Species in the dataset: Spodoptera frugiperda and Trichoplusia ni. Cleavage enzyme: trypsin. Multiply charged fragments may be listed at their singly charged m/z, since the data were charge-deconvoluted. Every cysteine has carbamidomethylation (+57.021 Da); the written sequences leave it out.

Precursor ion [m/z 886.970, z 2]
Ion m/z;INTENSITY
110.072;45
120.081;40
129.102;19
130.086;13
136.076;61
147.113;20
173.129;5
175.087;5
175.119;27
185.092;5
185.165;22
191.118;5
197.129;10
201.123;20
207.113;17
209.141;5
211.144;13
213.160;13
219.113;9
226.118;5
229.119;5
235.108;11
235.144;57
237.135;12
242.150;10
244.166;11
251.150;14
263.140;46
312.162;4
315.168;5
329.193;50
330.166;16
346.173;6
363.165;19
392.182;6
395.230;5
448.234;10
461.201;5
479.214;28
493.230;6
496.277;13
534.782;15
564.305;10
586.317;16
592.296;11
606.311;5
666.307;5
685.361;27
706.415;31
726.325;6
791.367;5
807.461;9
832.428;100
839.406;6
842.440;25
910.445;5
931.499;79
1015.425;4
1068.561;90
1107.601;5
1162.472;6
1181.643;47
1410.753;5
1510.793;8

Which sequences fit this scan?
YVTDILHVFGAVEGPR (confidence 99%)

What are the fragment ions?
imm H = 110.07 | imm F = 120.08 | imm Y = 136.08 | internal VT-CO = 173.13 | y(1) = 175.12 | internal VT = 201.12 | internal HV-CO = 209.14 | internal DI = 229.12 | a(2) = 235.14 | internal HV = 237.14 | internal LH = 251.15 | b(2) = 263.14 | y(3)-NH3 = 312.16 | y(3) = 329.19 | internal TDI = 330.17 | b(3)-H2O = 346.17 | b(4)-H2O = 461.20 | b(4) = 479.21 | y(10)^2 = 534.78 | b(10)-H2O^2 = 564.31 | b(5) = 592.30 | y(7) = 685.36 | y(8) = 832.43 | b(7) = 842.44 | y(9) = 931.50 | y(10) = 1068.56 | y(11) = 1181.64 | y(14) = 1510.79

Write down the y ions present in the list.
y1, y3, y7, y8, y9, y10, y11 and y14.

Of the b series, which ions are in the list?
b2, b4, b5 and b7.

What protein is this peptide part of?
Cysteine--tRNA ligase, cytoplasmic (LOC118263278, A0A9R0CVZ2, Spodoptera frugiperda), residues 533 to 548 (shared; other genes: 1).

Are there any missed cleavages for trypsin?
There are none.